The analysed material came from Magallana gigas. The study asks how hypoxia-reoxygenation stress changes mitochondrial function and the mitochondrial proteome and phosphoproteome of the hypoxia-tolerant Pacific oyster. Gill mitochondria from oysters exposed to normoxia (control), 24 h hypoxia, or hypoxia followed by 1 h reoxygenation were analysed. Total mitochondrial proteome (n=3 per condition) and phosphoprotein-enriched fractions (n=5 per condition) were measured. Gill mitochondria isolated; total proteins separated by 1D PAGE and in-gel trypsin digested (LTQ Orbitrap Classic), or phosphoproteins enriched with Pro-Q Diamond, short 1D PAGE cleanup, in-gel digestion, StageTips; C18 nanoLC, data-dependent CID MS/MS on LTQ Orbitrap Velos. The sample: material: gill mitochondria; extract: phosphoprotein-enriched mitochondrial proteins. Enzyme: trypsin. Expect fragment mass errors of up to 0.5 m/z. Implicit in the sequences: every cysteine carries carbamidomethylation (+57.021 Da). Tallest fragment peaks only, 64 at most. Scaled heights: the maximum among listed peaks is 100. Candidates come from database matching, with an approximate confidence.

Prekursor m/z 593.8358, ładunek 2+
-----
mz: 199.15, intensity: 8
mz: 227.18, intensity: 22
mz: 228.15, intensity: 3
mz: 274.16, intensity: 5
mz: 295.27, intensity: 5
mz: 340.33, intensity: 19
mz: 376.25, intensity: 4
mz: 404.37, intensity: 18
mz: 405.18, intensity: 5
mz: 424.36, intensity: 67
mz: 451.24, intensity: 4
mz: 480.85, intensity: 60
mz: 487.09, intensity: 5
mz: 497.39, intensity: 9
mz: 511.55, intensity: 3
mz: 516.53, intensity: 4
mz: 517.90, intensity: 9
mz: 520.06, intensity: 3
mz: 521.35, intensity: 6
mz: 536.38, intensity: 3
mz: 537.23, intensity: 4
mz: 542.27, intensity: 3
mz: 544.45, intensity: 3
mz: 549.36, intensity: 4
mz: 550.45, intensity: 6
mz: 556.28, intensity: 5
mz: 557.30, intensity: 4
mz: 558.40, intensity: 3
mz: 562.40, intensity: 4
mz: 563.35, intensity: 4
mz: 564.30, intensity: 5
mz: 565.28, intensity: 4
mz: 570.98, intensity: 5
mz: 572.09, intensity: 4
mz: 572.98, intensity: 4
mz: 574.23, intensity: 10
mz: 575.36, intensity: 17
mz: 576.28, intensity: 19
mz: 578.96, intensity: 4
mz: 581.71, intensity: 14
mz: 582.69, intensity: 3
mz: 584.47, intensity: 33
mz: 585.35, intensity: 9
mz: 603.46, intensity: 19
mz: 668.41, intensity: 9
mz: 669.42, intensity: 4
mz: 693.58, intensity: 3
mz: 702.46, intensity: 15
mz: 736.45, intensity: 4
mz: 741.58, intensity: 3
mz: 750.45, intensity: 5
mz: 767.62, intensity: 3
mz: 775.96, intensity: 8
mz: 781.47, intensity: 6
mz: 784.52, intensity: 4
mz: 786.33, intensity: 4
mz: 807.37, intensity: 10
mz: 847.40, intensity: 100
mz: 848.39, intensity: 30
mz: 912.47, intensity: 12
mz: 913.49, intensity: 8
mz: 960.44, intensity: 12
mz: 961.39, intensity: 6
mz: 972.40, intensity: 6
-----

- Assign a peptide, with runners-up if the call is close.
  {"LLLPWLEM(+15.99)R": "firm, 99%"}

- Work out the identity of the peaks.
  * 451.24 = y3
* 564.30 = y4
* 750.45 = y5
* 847.40 = y6
* 424.36 = y6²⁺
* 960.44 = y7
* 480.85 = y7²⁺
* 227.18 = b2
* 340.33 = b3
* 736.45 = b6
* 199.15 = a2
* 584.47 = prec-H2O²⁺
* 848.39 = y6 M+1
* 961.39 = y7 M+1

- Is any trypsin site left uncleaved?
  None present.

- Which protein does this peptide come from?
  Clathrin heavy chain (A0A8W8KCV2), residues 863 to 871 (shared; other genes: 1).